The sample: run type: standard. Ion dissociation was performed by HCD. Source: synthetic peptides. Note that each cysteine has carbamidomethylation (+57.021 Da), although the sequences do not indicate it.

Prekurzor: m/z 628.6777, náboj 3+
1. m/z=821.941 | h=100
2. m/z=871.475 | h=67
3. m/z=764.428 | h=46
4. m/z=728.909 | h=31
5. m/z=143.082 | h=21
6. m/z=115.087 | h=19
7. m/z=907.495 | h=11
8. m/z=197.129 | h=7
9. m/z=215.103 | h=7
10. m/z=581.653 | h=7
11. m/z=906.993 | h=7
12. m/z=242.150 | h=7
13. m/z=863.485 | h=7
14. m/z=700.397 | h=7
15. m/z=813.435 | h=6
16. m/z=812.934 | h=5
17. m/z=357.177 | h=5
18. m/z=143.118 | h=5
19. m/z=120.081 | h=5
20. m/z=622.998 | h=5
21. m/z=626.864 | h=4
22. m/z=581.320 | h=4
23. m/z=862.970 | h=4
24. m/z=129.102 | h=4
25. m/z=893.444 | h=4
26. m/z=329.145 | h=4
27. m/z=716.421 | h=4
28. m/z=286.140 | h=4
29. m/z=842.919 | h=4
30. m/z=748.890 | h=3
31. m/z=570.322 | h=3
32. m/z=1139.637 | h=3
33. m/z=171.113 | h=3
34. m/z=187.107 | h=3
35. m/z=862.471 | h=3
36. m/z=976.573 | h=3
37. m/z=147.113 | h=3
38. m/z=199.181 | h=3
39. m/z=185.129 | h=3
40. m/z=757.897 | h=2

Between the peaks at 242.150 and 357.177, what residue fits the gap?
It works out to 115.027, which fits aspartate (D) (residue mass 115.027).

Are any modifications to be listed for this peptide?
Nope.

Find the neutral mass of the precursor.
The value is 1883.011 Da, the product of (m/z − 1.00728) and 3.

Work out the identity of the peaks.
y1 147.113; y5 716.421; y6 863.485; y7 976.573; y8 1139.637; y8++ 570.322; y9++ 626.864; y10++ 700.397; y11++ 728.909; y12++ 764.428; y13++ 821.941; y14++ 871.475; y14+++ 581.320; y15++ 906.993; b2 143.082; b3 242.150; b4 357.177; y1-H2O 129.102; y13-H2O++ 812.934; y13-NH3++ 813.435; y14-H2O++ 862.471; y14-NH3++ 862.970; a2 115.087; precursor-NH3+++ 622.998; internal-AV-CO 143.118; internal-AV 171.113; internal-VD-CO 187.107; internal-VD 215.103; internal-AVD 286.140; immonium F 120.081; y14+++ isotope 581.653; y15++ isotope 907.495

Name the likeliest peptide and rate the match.
1. AAVDAGFLYIFHRLYK - 99%